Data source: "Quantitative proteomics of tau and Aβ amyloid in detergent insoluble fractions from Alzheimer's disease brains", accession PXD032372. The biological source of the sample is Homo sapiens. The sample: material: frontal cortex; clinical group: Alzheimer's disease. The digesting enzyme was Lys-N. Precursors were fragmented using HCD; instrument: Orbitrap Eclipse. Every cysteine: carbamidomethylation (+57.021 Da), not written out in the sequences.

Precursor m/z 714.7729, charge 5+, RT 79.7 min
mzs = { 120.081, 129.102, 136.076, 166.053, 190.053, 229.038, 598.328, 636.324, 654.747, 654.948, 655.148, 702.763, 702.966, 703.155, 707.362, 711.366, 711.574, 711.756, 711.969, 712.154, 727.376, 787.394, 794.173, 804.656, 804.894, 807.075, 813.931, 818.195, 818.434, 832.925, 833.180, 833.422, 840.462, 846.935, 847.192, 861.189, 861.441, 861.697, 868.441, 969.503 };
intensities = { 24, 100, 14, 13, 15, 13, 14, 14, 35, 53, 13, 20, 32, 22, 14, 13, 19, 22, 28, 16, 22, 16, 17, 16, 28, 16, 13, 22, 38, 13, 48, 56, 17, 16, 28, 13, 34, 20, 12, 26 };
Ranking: {"KLLACIASRPGQCGRADGYVLEGKELEFYLR": "about even, 60%"}
Peak identities:
120.081 → imm. F
136.076 → imm. Y
598.328 → y4
711.366 → precursor-17^5
727.376 → y5
840.462 → y6
861.441 → b16-18^2
969.503 → y7